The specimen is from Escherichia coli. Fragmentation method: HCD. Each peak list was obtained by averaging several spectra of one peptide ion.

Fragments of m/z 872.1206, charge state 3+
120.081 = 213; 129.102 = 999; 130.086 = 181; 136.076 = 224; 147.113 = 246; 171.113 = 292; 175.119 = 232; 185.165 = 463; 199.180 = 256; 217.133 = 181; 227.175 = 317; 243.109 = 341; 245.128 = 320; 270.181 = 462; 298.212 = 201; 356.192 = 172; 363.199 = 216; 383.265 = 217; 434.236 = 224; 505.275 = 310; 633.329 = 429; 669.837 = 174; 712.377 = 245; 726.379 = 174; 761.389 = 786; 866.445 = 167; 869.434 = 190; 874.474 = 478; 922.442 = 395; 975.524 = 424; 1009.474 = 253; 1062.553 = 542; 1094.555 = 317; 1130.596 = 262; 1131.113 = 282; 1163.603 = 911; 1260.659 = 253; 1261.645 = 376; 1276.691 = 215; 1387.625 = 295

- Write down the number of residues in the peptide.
  Its length is 25 residues.

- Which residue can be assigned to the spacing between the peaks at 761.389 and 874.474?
  A difference of 113.085 is observed; it matches leucine or isoleucine (L/I), residue mass 113.084.

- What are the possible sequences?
  E[-18.0106]DKPTTSKPGAPFITSTLQQAASTR [0.99]

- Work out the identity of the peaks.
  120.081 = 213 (imm(F)); 129.102 = 999 (unassigned); 130.086 = 181 (unassigned); 136.076 = 224 (unassigned); 147.113 = 246 (unassigned); 171.113 = 292 (unassigned); 175.119 = 232 (y1); 185.165 = 463 (unassigned); 199.180 = 256 (unassigned); 217.133 = 181 (int PF-CO); 227.175 = 317 (unassigned); 243.109 = 341 (unassigned); 245.128 = 320 (int PF); 270.181 = 462 (unassigned); 298.212 = 201 (unassigned); 356.192 = 172 (unassigned); 363.199 = 216 (y3); 383.265 = 217 (unassigned); 434.236 = 224 (y4); 505.275 = 310 (y5); 633.329 = 429 (y6); 669.837 = 174 (b13^2+); 712.377 = 245 (y13^2+); 726.379 = 174 (b14^2+); 761.389 = 786 (y7); 866.445 = 167 (precursor-NH3^3+); 869.434 = 190 (b8); 874.474 = 478 (y8); 922.442 = 395 (unassigned); 975.524 = 424 (y9); 1009.474 = 253 (unassigned); 1062.553 = 542 (y10); 1094.555 = 317 (b11); 1130.596 = 262 (y22^2+); 1131.113 = 282 (y22^2+ isotope); 1163.603 = 911 (y11); 1260.659 = 253 (unassigned); 1261.645 = 376 (unassigned); 1276.691 = 215 (y12); 1387.625 = 295 (unassigned)

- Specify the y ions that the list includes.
  y1, y3, y4, y5, y6, y7, y8, y9, y10, y11, y12, y13 and y22.

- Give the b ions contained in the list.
  b8, b11, b13 and b14.